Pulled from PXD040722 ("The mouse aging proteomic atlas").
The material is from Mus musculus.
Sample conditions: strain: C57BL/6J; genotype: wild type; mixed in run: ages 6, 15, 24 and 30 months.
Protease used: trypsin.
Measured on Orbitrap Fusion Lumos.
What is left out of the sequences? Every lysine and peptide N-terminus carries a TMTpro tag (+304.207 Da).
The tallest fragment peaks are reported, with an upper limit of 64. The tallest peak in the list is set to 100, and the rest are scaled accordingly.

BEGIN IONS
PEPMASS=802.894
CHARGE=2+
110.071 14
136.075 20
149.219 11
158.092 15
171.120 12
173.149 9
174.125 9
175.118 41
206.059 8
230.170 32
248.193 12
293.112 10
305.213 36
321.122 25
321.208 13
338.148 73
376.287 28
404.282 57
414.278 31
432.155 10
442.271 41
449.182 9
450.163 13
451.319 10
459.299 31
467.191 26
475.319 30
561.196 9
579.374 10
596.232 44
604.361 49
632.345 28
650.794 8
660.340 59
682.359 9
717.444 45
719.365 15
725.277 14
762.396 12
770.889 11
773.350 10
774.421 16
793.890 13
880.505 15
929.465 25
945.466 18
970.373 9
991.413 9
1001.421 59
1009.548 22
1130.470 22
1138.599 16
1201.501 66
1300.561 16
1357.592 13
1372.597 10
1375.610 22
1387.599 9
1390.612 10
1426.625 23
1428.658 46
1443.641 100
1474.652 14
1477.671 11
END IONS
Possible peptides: {"VAELYEEEM[Dioxidation]R": "good"}
Modifications: dioxidation on M9; Monoisotopic mass: 1603.7724 Da; Matched intensity: 49%; Backbone bonds with an ion: 9 of 9; Protein's organism: Mus musculus; Measured neutral mass: 1603.773 Da
Labelled peaks: 175.118 -> y1, 338.148 -> y2, 467.191 -> y3, 596.232 -> y4, 725.277 -> y5, 1001.421 -> y7, 1130.470 -> y8, 1201.501 -> y9, 404.282 -> b1, 475.319 -> b2, 604.361 -> b3, 717.444 -> b4, 880.505 -> b5, 1009.548 -> b6, 1138.599 -> b7, 158.092 -> y1-17, 321.122 -> y2-17, 449.182 -> y3-18, 450.163 -> y3-17, 376.287 -> a1, 793.890 -> prec-18^2+, 293.112 -> internal-YE, 136.075 -> immonium Y, 305.213 -> tag ion